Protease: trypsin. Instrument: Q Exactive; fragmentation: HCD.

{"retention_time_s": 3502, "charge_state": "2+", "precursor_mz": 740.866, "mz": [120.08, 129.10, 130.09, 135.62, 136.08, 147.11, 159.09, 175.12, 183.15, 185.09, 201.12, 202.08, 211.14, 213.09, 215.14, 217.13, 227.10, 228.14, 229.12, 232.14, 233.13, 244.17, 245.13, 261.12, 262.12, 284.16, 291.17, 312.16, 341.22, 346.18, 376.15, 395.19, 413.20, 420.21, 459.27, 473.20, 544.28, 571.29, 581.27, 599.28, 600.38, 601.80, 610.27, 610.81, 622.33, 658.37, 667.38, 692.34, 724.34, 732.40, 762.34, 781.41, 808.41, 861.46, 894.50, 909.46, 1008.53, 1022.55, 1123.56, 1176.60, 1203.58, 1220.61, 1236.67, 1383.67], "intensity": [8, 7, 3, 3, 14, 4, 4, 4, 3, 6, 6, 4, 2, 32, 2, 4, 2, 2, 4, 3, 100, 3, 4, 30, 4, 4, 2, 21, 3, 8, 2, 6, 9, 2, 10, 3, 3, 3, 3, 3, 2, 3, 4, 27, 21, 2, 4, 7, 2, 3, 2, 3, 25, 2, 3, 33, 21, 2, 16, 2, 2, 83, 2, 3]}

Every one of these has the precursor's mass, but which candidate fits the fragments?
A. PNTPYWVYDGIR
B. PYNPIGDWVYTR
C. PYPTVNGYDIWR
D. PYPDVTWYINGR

Candidate D. Matched b and y ion counts: 3 for A, 7 for B, 7 for C and 15 for D.

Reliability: 99%
Interpreted peaks: 136.08 (Imm-Y); 159.09 (Imm-W); 175.12 (y1); 185.09 (internal PD-CO); 201.12 (internal VT); 213.09 (internal PD); 228.14 (internal IN); 232.14 (y2); 233.13 (a2); 261.12 (b2); 312.16 (internal PDV); 346.18 (y3); 376.15 (internal YPD); 413.20 (internal PDVT); 459.27 (y4); 473.20 (b4); 599.28 (internal PDVTW); 601.80 (y10-H2O^2); 610.81 (y10^2); 622.33 (y5); 692.34 (y11^2); 762.34 (internal PDVTWY); 808.41 (y6); 909.46 (y7); 1008.53 (y8); 1123.56 (y9); 1203.58 (y10-NH3); 1220.61 (y10); 1383.67 (y11)